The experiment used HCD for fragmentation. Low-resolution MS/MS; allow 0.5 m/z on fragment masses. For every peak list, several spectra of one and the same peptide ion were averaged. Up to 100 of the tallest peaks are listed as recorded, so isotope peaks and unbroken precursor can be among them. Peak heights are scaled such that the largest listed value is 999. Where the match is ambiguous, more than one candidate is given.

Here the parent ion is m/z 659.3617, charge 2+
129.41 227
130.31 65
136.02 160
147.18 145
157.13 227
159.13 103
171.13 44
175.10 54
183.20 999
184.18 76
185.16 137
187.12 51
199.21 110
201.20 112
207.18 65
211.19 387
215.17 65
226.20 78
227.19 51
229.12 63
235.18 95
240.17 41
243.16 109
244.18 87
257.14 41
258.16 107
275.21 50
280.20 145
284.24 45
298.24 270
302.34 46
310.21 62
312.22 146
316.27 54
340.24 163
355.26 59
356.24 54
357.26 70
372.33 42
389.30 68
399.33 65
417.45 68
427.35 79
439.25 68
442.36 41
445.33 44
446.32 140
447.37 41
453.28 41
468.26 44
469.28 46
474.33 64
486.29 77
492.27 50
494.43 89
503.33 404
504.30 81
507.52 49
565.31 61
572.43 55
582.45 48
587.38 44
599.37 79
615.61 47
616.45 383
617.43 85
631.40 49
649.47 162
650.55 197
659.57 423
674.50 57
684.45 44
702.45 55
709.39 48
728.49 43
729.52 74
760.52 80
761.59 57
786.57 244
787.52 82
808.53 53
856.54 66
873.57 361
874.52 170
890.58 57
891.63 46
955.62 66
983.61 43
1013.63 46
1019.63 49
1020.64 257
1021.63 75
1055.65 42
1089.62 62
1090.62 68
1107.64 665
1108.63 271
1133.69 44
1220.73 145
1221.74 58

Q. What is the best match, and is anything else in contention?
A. PLSFSGILGGNQK (confident, 99%)

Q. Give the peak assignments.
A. y1+ at 147.18; y2+ at 275.21; y3+ at 389.30; y4+ at 446.32; y5+ at 503.33; y6+ at 616.45; y7+ at 729.52; y8+ at 786.57; y9+ at 873.57; y10+ at 1020.64; y11+ at 1107.64; y12+ at 1220.73; b2+ at 211.19; b3+ at 298.24; b4+ at 445.33; b7+ at 702.45; y2-NH3+ at 258.16; y3-NH3+ at 372.33; y5-NH3+ at 486.29; y6-NH3+ at 599.37; y9-NH3+ at 856.54; y11-H2O+ at 1089.62; y11-NH3+ at 1090.62; b3-H2O+ at 280.20; b4-H2O+ at 427.35; b7-H2O+ at 684.45; a2+ at 183.20; a7+ at 674.50; parent-H2O++ at 650.55; y4+ 13C at 447.37; y5+ 13C at 504.30; y6+ 13C at 617.43; y8+ 13C at 787.52; y9+ 13C at 874.52; y10+ 13C at 1021.63; y11+ 13C at 1108.63; y12+ 13C at 1221.74

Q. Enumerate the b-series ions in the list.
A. b2, b3, b4 and b7.

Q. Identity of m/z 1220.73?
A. Assignment for m/z 1220.73: y12+, i.e. the last 12 residues (LSFSGILGGNQK), charge 1+.